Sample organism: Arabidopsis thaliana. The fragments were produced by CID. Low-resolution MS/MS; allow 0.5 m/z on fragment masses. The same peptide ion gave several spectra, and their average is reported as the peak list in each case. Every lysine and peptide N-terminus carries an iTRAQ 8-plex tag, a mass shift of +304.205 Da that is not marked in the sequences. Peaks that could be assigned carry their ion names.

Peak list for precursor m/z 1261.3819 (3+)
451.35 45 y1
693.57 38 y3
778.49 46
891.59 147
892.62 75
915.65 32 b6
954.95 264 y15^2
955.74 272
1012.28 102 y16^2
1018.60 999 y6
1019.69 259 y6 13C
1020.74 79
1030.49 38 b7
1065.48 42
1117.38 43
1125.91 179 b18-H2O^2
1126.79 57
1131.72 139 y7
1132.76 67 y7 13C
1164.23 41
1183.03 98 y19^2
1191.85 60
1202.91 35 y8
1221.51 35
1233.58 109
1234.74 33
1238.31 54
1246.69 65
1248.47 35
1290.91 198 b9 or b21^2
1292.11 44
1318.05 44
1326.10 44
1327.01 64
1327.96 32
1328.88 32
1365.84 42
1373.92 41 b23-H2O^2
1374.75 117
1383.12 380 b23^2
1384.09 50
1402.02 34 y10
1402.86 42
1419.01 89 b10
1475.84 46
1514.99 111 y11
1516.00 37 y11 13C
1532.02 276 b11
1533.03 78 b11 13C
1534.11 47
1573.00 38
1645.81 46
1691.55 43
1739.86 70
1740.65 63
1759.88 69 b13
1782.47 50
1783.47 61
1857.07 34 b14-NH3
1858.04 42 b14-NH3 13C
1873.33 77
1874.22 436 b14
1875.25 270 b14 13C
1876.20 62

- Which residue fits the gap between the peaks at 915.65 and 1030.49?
  The residue matching the gap of 114.84 is aspartate (D), residue mass 115.03.

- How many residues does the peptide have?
  The peptide is 29 residues long.

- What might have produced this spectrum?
  VLQAAQDFLQINNNPPTVIQAAIPDILEK
Assignment confidence: 0.99
Alternatives: none